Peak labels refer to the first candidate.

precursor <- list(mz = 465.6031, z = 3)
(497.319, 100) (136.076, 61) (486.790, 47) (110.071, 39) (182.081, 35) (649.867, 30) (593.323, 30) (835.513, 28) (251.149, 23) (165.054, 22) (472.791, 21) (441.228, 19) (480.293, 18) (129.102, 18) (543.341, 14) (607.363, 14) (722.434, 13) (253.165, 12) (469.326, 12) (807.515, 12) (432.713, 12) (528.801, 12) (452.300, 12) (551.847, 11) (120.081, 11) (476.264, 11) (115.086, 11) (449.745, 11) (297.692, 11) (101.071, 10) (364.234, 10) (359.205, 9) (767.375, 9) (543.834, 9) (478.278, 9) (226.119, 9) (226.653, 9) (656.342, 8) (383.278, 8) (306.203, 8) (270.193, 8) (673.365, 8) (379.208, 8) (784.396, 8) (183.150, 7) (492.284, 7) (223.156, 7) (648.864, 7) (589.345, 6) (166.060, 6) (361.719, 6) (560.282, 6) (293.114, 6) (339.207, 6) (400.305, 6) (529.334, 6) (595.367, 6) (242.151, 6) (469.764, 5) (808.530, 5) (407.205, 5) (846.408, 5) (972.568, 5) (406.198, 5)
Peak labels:
ion	m/z
imm(Q)	101.07
imm(H)	110.07
imm(Y)	136.08
y(1)	182.08
internal IH-CO	223.16
internal PQ	226.12
internal QI	242.15
internal IH	251.15
b(2)-NH3	253.17
b(2)	270.19
y(2)-NH3	293.11
b(5)²⁺	297.69
b(6)²⁺	361.72
internal IHL	364.23
internal QIH	379.21
b(3)	383.28
y(3)-NH3	406.20
y(7)-NH3²⁺	441.23
y(7)²⁺	449.75
a(4)	469.33
internal PQIH	476.26
b(8)-NH3²⁺	478.28
b(4)-NH3	480.29
b(8)²⁺	486.79
b(4)	497.32
b(9)²⁺	543.34
y(4)	560.28
internal PQIHL	589.35
b(10)²⁺	607.36
y(5)-NH3	656.34
y(5)	673.37
b(6)	722.43
y(6)-NH3	784.40
a(7)	807.52
b(7)	835.51
b(8)	972.57
Hits: {"LRLNPQIHLQY": "99%"}
Modifications: none
Formula: C64H103N19O16
Theoretical neutral mass: 1393.7830 Da
Protein match: Small ribosomal subunit protein bS6 (rpsF, B2UL25)
Protein positions: 79-89
Protein's organism: Akkermansia muciniphila
Cleavage: one end was not made by the enzyme

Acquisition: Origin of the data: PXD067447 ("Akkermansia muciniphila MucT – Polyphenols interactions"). Organism: Akkermansia muciniphila ATCC BAA-835. Conditions of this sample: strain: MucT (ATCC BAA-835); material: cells; medium: basal medium; treatment: vehicle control; time: 21 h. Cleavage enzyme: trypsin. Acquisition details: instrument Orbitrap Exploris 480, fragmentation HCD.